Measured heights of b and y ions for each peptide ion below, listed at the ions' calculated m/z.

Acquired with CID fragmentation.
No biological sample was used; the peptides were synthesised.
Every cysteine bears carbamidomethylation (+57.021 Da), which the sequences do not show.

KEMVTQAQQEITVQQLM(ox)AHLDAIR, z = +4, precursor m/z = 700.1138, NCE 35
242.14 10 <y6+++>
258.14 17 <b2+>
288.20 22 <y2+>
294.18 15 <y5++>
295.15 9 <b5++>
314.83 7 <y8+++>
352.53 13 <y9+++>
359.18 52 <b6++>
359.24 52 <y3+>
362.71 19 <y6++>
389.19 26 <b3+>
394.70 26 <b7++>
395.21 14 <y10+++>
398.23 19 <y7++>
437.90 21 <y11+++>
458.73 52 <b8++>
470.92 21 <y12+++>
471.74 71 <y8++>
474.27 36 <y4+>
488.25 178 <b4+>
504.60 34 <y13+++>
522.76 51 <b9++>
528.29 134 <y9++>
542.30 92 <y14+++>
585.31 92 <y15+++>
587.28 251 <b10++>
587.35 251 <y5+>
589.30 103 <b5+>
592.32 82 <y10++>
643.82 283 <b11++>
656.35 576 <y11++>
694.35 18 <b12++>
694.37 18 <y18+++>
705.88 37 <y12++>
717.36 106 <b6+>
724.41 84 <y6+>
737.05 44 <y19+++>
737.70 46 <b19+++>
743.88 81 <b13++>
756.40 1000 <y13++>
770.73 239 <y20+++>
775.40 62 <b20+++>
788.40 137 <b7+>
795.45 56 <y7+>
803.76 88 <y21+++>
812.95 341 <y14++>
813.74 364 <b21+++>
837.42 47 <b22+++>
847.44 45 <y22+++>
871.94 105 <b15++>
877.47 392 <y15++>
916.46 97 <b8+>
928.48 111 <b16++>
941.50 318 <y16++>
942.48 98 <y8+>
1002.00 25 <b17++>
1005.53 37 <y17++>
1037.52 13 <b18++>
1041.04 36 <y18++>
1044.51 31 <b9+>
1055.57 14 <y9+>
1105.07 4 <y19++>
1106.05 3 <b19++>
1155.60 15 <y20++>
1162.59 6 <b20++>
1173.56 43 <b10+>
1183.63 8 <y10+>
1255.62 13 <b22++>
1270.65 15 <y22++>
1286.64 21 <b11+>
1311.68 1 <y11+>
1387.69 3 <b12+>
1410.75 1 <y12+>
1486.76 3 <b13+>

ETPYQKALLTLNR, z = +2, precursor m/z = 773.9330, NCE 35
289.16 14 <y2+>
328.15 3 <b3+>
365.23 24 <y6++>
374.19 5 <b6++>
402.25 34 <y3+>
491.21 13 <b4+>
503.29 178 <y4+>
522.79 3 <b9++>
528.83 43 <y9++>
573.31 9 <b10++>
610.36 29 <y10++>
616.38 157 <y5+>
619.27 30 <b5+>
658.89 1000 <y11++>
686.88 18 <b12++>
709.41 307 <y12++>
729.46 151 <y6+>
747.37 40 <b6+>
800.50 415 <y7+>
818.40 24 <b7+>
928.59 197 <y8+>
931.49 39 <b8+>
1044.57 41 <b9+>
1056.65 86 <y9+>
1145.62 11 <b10+>
1219.72 26 <y10+>
1258.70 5 <b11+>
1316.77 34 <y11+>
1372.75 14 <b12+>

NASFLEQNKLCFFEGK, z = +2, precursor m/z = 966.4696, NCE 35
273.12 5 <b3+>
333.18 111 <y3+>
420.19 18 <b4+>
480.25 262 <y4+>
533.27 88 <b5+>
571.79 4 <y9++>
573.30 15 <b10++>
627.31 450 <y5+>
635.82 38 <y10++>
653.32 13 <b11++>
662.31 111 <b6+>
726.85 22 <b12++>
756.88 147 <y12++>
787.34 771 <y6+>
790.37 83 <b7+>
800.38 29 <b13++>
830.41 510 <y13++>
873.93 1000 <y14++>
893.42 45 <b15++>
900.43 640 <y7+>
904.42 105 <b8+>
909.45 324 <y15++>
1028.52 238 <y8+>
1032.51 119 <b9+>
1142.57 479 <y9+>
1145.59 490 <b10+>
1270.62 455 <y10+>
1305.63 263 <b11+>
1399.67 654 <y11+>
1452.69 258 <b12+>
1512.75 291 <y12+>
1599.76 172 <b13+>
1659.82 75 <y13+>
1728.81 271 <b14+>
1746.85 31 <y14+>
1785.83 34 <b15+>

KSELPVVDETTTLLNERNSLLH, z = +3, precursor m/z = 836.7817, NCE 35
235.14 3 <y4++>
269.16 37 <y2+>
278.16 5 <b5++>
292.16 7 <y5++>
345.18 18 <b3+>
370.21 24 <y6++>
377.23 7 <b7++>
382.24 15 <y3+>
458.26 102 <b4+>
469.28 27 <y4+>
499.26 15 <b9++>
548.30 23 <y9++>
555.31 24 <b5+>
583.32 56 <y5+>
600.31 29 <b11++>
604.84 44 <y10++>
654.38 181 <b6+>
655.36 46 <y11++>
707.38 46 <b13++>
739.42 73 <y6+>
753.45 78 <b7+>
756.41 82 <y13++>
763.92 60 <b14++>
820.93 135 <y14++>
820.94 135 <b15++>
868.46 95 <y7+>
868.48 95 <b8+>
878.45 77 <y15++>
885.46 51 <b16++>
927.98 56 <y16++>
963.51 56 <b17++>
977.52 39 <y17++>
982.51 105 <y8+>
997.52 31 <b9+>
1020.53 47 <b18++>
1026.04 875 <y18++>
1064.05 64 <b19++>
1082.58 107 <y19++>
1095.59 75 <y9+>
1098.57 42 <b10+>
1120.59 266 <b20++>
1177.13 1000 <b21++>
1190.62 500 <y21++>
1199.62 18 <b11+>
1208.67 22 <y10+>
1300.66 24 <b12+>
1309.72 23 <y11+>
1410.77 9 <y12+>
1413.75 20 <b13+>
1511.82 16 <y13+>
1526.83 7 <b14+>
1640.86 4 <y14+>
1640.87 4 <b15+>
1755.89 6 <y15+>
1769.92 2 <b16+>
1854.96 5 <y16+>

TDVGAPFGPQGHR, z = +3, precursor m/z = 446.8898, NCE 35
156.59 1 <y2++>
175.12 6 <y1+>
185.10 1 <y3++>
217.08 153 <b2+>
249.13 1 <y4++>
297.66 24 <y5++>
312.18 4 <y2+>
316.15 60 <b3+>
326.17 16 <y6++>
369.20 14 <y3+>
373.17 11 <b4+>
399.70 12 <y7++>
448.23 1 <y8++>
483.75 65 <y9++>
497.26 3 <y4+>
512.26 667 <y10++>
541.26 2 <b6+>
561.79 1000 <y11++>
582.78 1 <b12++>
594.31 15 <y5+>
619.31 66 <y12++>
651.33 51 <y6+>
688.33 2 <b7+>
745.35 2 <b8+>
798.40 9 <y7+>
895.45 3 <y8+>
966.49 1 <y9+>
970.46 1 <b10+>
1023.51 1 <y10+>

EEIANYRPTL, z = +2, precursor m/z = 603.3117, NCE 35
233.15 39 <y2+>
259.09 164 <b2+>
330.20 700 <y3+>
372.18 99 <b3+>
382.21 9 <y6++>
417.73 54 <y7++>
438.71 5 <b7++>
443.21 83 <b4+>
474.27 293 <y8++>
486.30 1000 <y4+>
487.24 184 <b8++>
537.76 118 <b9++>
557.26 93 <b5+>
649.37 816 <y5+>
720.32 91 <b6+>
763.41 788 <y6+>
834.45 702 <y7+>
876.42 329 <b7+>
947.53 254 <y8+>
973.47 1 <b8+>
1074.52 10 <b9+>
1076.57 3 <y9+>

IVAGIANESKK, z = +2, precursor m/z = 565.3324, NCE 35
213.16 156 <b2+>
275.21 10 <y2+>
284.20 45 <b3+>
303.17 1 <y5++>
338.68 5 <y6++>
341.22 88 <b4+>
362.24 38 <y3+>
395.23 17 <y7++>
423.74 75 <y8++>
454.30 63 <b5+>
459.26 1000 <y9++>
491.28 26 <y4+>
492.28 9 <b10++>
508.79 257 <y10++>
525.34 27 <b6+>
605.33 105 <y5+>
639.38 7 <b7+>
676.36 410 <y6+>
768.43 24 <b8+>
789.45 77 <y7+>
846.47 230 <y8+>
855.46 16 <b9+>
917.51 702 <y9+>
983.55 45 <b10+>
1016.57 15 <y10+>

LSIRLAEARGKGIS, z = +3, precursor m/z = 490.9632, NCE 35
201.12 20 <b2+>
219.13 9 <y2+>
231.14 1 <y5++>
235.66 5 <b4++>
276.16 3 <y3+>
292.20 105 <b5++>
309.19 2 <y6++>
314.21 14 <b3+>
327.72 20 <b6++>
344.71 1000 <y7++>
392.24 6 <b7++>
404.25 5 <y4+>
409.23 11 <y8++>
444.75 8 <y9++>
461.27 18 <y5+>
470.31 110 <b4+>
501.29 11 <y10++>
505.81 28 <b9++>
534.32 6 <b10++>
579.34 9 <y11++>
583.39 218 <b5+>
598.37 175 <b11++>
626.88 285 <b12++>
635.88 55 <y12++>
654.43 31 <b6+>
679.40 71 <y13++>
683.42 165 <b13++>
688.41 10 <y7+>
783.47 573 <b7+>
817.45 6 <y8+>
854.51 3 <b8+>
888.49 2 <y9+>
1001.57 1 <y10+>
1010.61 1 <b9+>
1067.63 1 <b10+>
1157.67 1 <y11+>

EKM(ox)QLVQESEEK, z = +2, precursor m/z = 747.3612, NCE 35
258.14 141 <b2+>
276.16 191 <y2+>
373.20 14 <b6++>
375.17 12 <y6++>
405.18 73 <b3+>
405.20 73 <y3+>
437.23 3 <b7++>
481.25 23 <y8++>
492.23 404 <y4+>
533.24 55 <b4+>
545.27 22 <b9++>
545.27 22 <y9++>
609.79 87 <b10++>
618.79 216 <y10++>
621.27 349 <y5+>
646.32 115 <b5+>
674.31 73 <b11++>
682.84 466 <y11++>
749.33 9 <y6+>
848.40 1000 <y7+>
873.45 63 <b7+>
961.48 416 <y8+>
1002.49 129 <b8+>
1089.52 416 <b9+>
1089.54 416 <y9+>
1218.57 185 <b10+>
1236.58 565 <y10+>
1347.61 161 <b11+>
1364.67 10 <y11+>

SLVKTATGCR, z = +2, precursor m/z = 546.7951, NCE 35
175.12 22 <y1+>
201.12 144 <b2+>
265.17 1 <b5++>
282.63 6 <y5++>
300.19 78 <b3+>
300.69 78 <b6++>
333.16 5 <y6++>
335.15 10 <y2+>
351.21 2 <b7++>
379.72 6 <b8++>
392.17 90 <y3+>
397.20 270 <y7++>
428.29 39 <b4+>
446.74 294 <y8++>
493.22 206 <y4+>
503.28 42 <y9++>
529.33 175 <b5+>
564.26 338 <y5+>
600.37 44 <b6+>
665.30 1000 <y6+>
701.42 30 <b7+>
758.44 7 <b8+>
793.40 354 <y7+>
892.47 107 <y8+>
918.47 17 <b9+>
1005.55 1 <y9+>